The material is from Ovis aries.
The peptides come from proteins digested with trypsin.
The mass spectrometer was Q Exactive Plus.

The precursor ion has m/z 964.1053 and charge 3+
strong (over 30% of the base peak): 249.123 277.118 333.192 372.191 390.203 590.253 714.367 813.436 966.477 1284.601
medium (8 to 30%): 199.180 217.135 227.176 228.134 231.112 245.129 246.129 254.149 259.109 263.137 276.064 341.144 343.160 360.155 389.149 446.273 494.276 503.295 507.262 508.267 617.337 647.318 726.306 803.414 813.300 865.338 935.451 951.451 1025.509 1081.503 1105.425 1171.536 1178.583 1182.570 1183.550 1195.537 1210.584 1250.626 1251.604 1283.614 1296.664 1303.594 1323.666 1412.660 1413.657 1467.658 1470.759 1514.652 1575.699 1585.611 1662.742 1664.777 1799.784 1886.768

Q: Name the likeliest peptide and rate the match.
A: EFLIAC[Carbamidomethyl]IEDHSYETTDYWNGLWK
Match probability: 99%

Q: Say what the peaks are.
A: 249.123 a2, 277.118 b2, 333.192 y2, 390.203 b3, 372.191 b3-H2O, 966.477 y7, 803.414 y6, 503.295 b4, 617.337 y5, 1662.742 y13, 1182.570 y9, 199.180 internal LI-CO, 1081.503 y8, 446.273 y3, 1413.657 y11 13C, 1412.660 y11, 1575.699 y12, 1283.614 y10, 1799.784 y14, 259.109 b2-H2O, 227.176 internal LI